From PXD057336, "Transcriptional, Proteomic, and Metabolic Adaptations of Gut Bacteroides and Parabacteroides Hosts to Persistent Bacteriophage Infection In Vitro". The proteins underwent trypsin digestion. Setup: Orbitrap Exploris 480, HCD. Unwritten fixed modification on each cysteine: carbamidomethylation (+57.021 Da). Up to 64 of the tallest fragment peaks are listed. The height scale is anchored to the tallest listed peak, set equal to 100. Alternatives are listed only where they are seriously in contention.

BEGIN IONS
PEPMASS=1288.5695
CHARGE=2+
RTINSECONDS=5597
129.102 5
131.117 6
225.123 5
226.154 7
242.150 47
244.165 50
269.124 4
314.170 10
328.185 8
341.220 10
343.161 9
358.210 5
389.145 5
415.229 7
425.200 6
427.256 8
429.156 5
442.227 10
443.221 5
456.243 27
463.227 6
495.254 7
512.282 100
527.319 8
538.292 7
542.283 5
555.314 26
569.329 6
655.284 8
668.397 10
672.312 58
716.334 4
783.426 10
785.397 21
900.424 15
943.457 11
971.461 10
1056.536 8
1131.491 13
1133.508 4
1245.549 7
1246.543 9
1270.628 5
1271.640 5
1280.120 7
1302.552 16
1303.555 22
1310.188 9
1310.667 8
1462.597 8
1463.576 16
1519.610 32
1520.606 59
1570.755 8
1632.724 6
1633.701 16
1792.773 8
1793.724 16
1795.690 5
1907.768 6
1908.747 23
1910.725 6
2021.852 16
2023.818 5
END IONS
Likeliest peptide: IQVDVLDCLGCGN[Deamidated]CADICPGNPK
Match probability: 90%
Modifications: deamidation on N13
Formula: C104H170N30O38S4
Bond coverage: 19 of 22
Order not shown by the fragments: I1-Q2, G12-N13, P22-K23
What each peak is: 129.102 is y1-H2O+; 225.123 is b2-NH3+; 226.154 is y2-H2O+; 242.150 is b2+; 244.165 is y2+; 269.124 is internal-PGN; 314.170 is internal-VDV; 328.185 is internal-DVL; 341.220 is b3+; 343.161 is internal-QVD; 358.210 is y3+; 415.229 is y4+; 427.256 is internal-VDVL; 429.156 is internal-CPGN; 442.227 is internal-QVDV; 456.243 is b4+; 495.254 is y5-NH3+; 512.282 is y5+; 527.319 is a5+; 538.292 is b5-NH3+; 555.314 is b5+; 655.284 is y6-NH3+; 668.397 is b6+; 672.312 is y6+; 783.426 is b7+; 785.397 is y7+; 900.424 is y8+; 943.457 is b8+; 971.461 is y9+; 1056.536 is b9+; 1131.491 is y10+; 1303.555 is y12+; 1463.576 is y13+; 1520.606 is y14+; 1633.701 is y15+; 1793.724 is y16+; 1908.747 is y17+; 2021.852 is y18+